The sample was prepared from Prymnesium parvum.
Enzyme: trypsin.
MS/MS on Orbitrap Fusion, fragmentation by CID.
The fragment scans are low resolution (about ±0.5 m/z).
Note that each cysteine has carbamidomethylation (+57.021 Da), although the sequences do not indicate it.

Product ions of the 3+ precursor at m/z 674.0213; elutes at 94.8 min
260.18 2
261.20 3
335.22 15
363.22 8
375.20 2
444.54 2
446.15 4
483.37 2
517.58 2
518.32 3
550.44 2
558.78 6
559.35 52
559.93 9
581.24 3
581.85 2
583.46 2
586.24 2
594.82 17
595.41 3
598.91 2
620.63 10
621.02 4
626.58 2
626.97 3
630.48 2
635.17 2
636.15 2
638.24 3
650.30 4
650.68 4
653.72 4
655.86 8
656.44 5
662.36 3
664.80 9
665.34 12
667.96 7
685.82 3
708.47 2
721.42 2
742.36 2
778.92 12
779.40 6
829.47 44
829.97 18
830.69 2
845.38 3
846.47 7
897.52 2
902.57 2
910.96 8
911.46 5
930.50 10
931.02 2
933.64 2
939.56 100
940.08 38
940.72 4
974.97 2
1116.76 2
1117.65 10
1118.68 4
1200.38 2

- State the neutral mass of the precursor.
  2019.042 Da [(m/z − 1.00728) × 3].

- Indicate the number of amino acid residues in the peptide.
  Length: 19 residues.

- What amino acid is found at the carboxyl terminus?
  That is lysine (K).

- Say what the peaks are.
  778.92 (y14++) | 829.47 (y15++ +T) | 910.96 (y16++ +Y) | 939.56 (y17++ +G) | 974.97 (y18++ +A) | 363.22 (b4) | 650.30 (b7 +TDA) | 779.40 (b8 +E) | 845.38 (b16++) | 930.50 (y17-H2O++) | 335.22 (a4)

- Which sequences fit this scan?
  AAGYTDAELAELKENLLAK
Match confidence: 0.99
Next best: none

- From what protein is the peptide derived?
  WW domain-containing protein (AB1Y20_010417, A0AB34IRE8), residues 819 to 837.

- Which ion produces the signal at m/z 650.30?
  m/z 650.30 is due to b7, that is, the first 7 residues (AAGYTDA), charge 1+.